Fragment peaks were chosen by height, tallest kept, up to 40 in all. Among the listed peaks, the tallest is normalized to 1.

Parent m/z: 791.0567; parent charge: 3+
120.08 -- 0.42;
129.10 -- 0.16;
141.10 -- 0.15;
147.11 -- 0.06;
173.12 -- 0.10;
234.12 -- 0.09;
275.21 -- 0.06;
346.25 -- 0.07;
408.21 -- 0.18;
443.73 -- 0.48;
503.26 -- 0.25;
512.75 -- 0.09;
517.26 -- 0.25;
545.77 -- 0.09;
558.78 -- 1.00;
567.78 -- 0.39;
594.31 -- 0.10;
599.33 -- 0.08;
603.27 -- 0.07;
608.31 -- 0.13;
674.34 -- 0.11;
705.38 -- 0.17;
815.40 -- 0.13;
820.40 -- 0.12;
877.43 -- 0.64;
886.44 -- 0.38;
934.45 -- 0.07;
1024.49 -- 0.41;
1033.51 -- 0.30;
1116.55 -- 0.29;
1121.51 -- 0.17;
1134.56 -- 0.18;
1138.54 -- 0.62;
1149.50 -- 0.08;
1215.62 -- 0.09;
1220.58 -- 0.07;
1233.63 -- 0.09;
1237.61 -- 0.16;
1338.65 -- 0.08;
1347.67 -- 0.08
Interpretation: [+57.0215]-KLYHSEAFTVNFGDTEEAKK (45%); else KLYH[+57.0215]SEAFTVNFGDTEEAKK (20%)
Localization is not certain.
Observed mass: 2370.148 Da
Ion assignments (first sequence): {"147.11": "y1+", "275.21": "y2+", "346.25": "y3+", "705.38": "y6+", "820.40": "y7+", "877.43": "y8+", "1024.49": "y9+", "512.75": "y9++", "1138.54": "y10+", "1237.61": "y11+", "1338.65": "y12+", "599.33": "b4+", "815.40": "b6+", "408.21": "b6++", "886.44": "b7+", "443.73": "b7++", "1033.51": "b8+", "517.26": "b8++", "1134.56": "b9+", "567.78": "b9++", "1233.63": "b10+", "1347.67": "b11+", "674.34": "b11++", "129.10": "y1-H2O+", "1121.51": "y10-NH3+", "1220.58": "y11-NH3+", "141.10": "b2-H2O++", "1116.55": "b9-H2O+", "558.78": "b9-H2O++", "1215.62": "b10-H2O+", "608.31": "b10-H2O++", "120.08": "Imm-F"}

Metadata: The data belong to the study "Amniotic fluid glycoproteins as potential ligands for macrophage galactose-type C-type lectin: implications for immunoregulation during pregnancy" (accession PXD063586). Organism(s): Homo sapiens. Sample details: material: amniotic fluid. Proteolysis was carried out with trypsin. Spectra from Orbitrap Exploris 480.